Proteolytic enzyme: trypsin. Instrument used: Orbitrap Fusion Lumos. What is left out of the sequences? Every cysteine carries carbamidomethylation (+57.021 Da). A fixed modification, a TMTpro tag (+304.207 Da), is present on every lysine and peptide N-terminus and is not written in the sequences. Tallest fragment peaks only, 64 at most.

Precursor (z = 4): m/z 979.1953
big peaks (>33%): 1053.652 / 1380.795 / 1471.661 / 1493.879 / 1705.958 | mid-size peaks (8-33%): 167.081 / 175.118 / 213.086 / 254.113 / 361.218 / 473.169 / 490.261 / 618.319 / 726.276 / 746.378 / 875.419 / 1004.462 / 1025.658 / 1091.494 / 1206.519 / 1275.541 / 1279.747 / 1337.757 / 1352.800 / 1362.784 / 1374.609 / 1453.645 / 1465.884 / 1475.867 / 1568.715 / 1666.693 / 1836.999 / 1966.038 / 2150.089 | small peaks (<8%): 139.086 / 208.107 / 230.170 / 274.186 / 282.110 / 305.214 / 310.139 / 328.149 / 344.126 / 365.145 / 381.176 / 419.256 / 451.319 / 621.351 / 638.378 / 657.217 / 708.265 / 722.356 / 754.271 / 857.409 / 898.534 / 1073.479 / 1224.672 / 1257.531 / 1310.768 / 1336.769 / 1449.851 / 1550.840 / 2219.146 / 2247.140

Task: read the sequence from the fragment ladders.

Precursor (4+) at m/z 979.1953: neutral mass 3912.752 Da.

y series, read from the C-terminus, beginning at water plus a proton (19.018):
y1 175.118: +156.100 = R
y2 274.186: +99.068 = V
y3 361.218: +87.032 = S
y4 490.261: +129.043 = E
y5 618.319: +128.058 = Q
y6 746.378: +128.059 = Q
y7 875.419: +129.041 = E
y8 1004.462: +129.043 = E
y9 1091.494: +87.032 = S
y10 1206.519: +115.025 = D
y? 1666.693: +460.174 = a stretch that the mass alone does not identify
Beyond the last y ion, up to the whole peptide (MH+): 2247.07 = a stretch that the mass alone does not identify

The b series is read from the N-terminus and starts from a proton (1.007):
b1 419.256: +418.249 = N with the terminal +304.21
b3 621.351: +202.095 = a gap that could be A + M, or T + T
b4 1053.652: +432.301 = K(+304.21)
b6 1279.747: +226.095 = a gap that could be E + P
b7 1380.795: +101.048 = T
b8 1493.879: +113.084 = L/I
b10 1705.958: +212.079 = a gap that could be D + P
b11 1836.999: +131.041 = M
b12 1966.038: +129.039 = E

Between the cleavages of b 1966.038 and y 1666.693, by the precursor mass: 282.04 = a stretch that the mass alone does not identify

Reading, N- to C-terminus: N(202.095 Da)K(226.095 Da)TL(212.079 Da)ME(282.04 Da)(460.174 Da)DSEEQQESVR (unresolved stretches are given as masses). Read L as L or I.

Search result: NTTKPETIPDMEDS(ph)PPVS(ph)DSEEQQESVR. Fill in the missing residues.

202.095 Da is TT, whose residues add up to 202.095.
226.095 Da is PE, whose residues add up to 226.095.
212.079 Da is PD, whose residues add up to 212.080.
282.04 Da is DS(ph), whose residues add up to 282.025.
460.174 Da is PPVS(ph), whose residues add up to 460.172.
Whole peptide: calculated 3912.751 Da, measured 3912.752.

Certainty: very high, 99%
Interpreted peaks: {"1493.879": "b8", "1471.661": "y13-H3PO4", "1380.795": "b7", "1053.652": "b4", "1705.958": "b10", "1091.494": "y9", "1465.884": "a8", "1475.867": "b8-H2O", "1275.541": "y11-H3PO4", "1568.715": "y14-H3PO4", "1279.747": "b6", "1362.784": "b7-H2O", "1374.609": "y12-H3PO4", "1966.038": "b12", "875.419": "y7", "361.218": "y3", "746.378": "y6", "175.118": "y1", "618.319": "y5", "1004.462": "y8", "213.086": "internal PD", "490.261": "y4", "1836.999": "b11", "1025.658": "a4", "473.169": "internal PDME", "2150.089": "b14-H3PO4", "1206.519": "y10", "1666.693": "y14", "1352.800": "a7", "621.351": "b3", "344.126": "internal PDM", "305.214": "tag ion", "2247.140": "b15-H3PO4", "310.139": "internal PET-H2O", "419.256": "b1", "328.149": "internal PET", "857.409": "y7-H2O", "1073.479": "y9-H2O", "274.186": "y2"}